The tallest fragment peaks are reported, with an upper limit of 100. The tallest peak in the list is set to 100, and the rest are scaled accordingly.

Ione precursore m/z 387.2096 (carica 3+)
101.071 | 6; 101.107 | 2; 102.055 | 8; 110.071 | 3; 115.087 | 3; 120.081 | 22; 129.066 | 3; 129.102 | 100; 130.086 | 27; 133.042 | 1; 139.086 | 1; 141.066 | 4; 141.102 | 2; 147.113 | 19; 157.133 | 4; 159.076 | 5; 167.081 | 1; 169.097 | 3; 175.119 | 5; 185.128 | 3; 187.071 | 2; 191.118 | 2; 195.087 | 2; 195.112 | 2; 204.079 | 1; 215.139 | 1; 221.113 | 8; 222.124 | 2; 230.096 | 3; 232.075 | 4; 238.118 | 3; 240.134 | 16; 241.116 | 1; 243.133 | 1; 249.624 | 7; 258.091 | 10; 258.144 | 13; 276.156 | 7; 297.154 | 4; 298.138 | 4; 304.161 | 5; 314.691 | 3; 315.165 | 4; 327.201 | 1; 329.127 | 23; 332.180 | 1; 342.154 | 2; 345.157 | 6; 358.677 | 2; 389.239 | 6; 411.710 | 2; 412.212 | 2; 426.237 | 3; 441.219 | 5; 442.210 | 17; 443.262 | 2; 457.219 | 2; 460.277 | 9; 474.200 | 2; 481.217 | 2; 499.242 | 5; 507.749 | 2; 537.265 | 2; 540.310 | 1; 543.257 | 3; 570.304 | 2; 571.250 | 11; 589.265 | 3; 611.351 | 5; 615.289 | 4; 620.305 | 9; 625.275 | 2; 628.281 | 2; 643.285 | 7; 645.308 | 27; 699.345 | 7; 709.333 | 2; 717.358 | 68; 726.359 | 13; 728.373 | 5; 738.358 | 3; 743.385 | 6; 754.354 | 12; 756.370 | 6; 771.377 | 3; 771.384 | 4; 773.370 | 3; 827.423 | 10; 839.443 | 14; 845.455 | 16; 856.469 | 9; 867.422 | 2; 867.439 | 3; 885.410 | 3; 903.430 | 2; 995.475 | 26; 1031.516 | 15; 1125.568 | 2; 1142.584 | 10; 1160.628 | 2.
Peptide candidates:
1. KGEKPC(+57.02)ALEK | 99%
Modified residues: carbamidomethylation on C6
Formula: C49H86N14O16S
Mass error: +0.2 ppm
Matched intensity: 56%
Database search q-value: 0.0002
Assigned peaks: a_1 at 101.107; imm E at 102.055; y_1-H2O at 129.102; y_1-NH3 at 130.086; imm C(cam) at 133.042; y_1 at 147.113; b_2-NH3 at 169.097; y_2-H2O at 258.144; y_2 at 276.156; b_3-H2O at 297.154; b_3-NH3 at 298.138; b_3 at 315.165; internal-PC(+57.02)A at 329.127; internal-C(+57.02)AL at 345.157; y_3 at 389.239; b_4-NH3 at 426.237; internal-PC(+57.02)AL at 442.210; b_4 at 443.262; internal-KPC(+57.02)A at 457.219; y_4 at 460.277; internal-C(+57.02)ALE at 474.200; y_9-NH3++ at 507.749; b_5 at 540.310; internal-PC(+57.02)ALE at 571.250; y_5 at 620.305; y_6-H2O at 699.345; y_6 at 717.358; a_7 at 743.385; b_7-NH3 at 754.354; b_7 at 771.384; y_7 at 845.455; b_8-NH3 at 867.439; y_9 at 1031.516

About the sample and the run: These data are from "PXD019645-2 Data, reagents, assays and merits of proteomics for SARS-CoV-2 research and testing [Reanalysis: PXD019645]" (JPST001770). Enzyme: trypsin. Run on Orbitrap Fusion Lumos.